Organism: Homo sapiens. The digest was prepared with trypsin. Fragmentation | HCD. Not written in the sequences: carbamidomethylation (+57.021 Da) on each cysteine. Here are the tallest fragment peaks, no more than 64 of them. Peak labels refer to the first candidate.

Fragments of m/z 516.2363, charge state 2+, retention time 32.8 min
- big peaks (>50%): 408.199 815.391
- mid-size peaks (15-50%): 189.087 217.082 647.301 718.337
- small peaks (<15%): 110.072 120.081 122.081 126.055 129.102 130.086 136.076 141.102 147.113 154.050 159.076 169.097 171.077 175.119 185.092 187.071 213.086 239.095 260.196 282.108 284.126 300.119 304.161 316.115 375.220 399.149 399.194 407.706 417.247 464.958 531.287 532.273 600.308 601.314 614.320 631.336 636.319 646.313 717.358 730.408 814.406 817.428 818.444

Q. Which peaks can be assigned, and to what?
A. 141.102 is internal PA-CO, 159.076 is internal AD-CO, 169.097 is internal PA, 175.119 is y1, 187.071 is internal AD, 189.087 is a2, 217.082 is b2, 284.126 is internal PAD, 304.161 is y2, 399.149 is internal PADD, 399.194 is y7-H2O 2+, 408.199 is y7 2+, 417.247 is y3, 532.273 is y4, 647.301 is y5, 718.337 is y6, 815.391 is y7

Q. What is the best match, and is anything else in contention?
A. SEPADDLQ[+0.9840]R
Estimated confidence: 0.99

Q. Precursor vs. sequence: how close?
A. The m/z calculates to 516.2356, so the error is +1.3 ppm.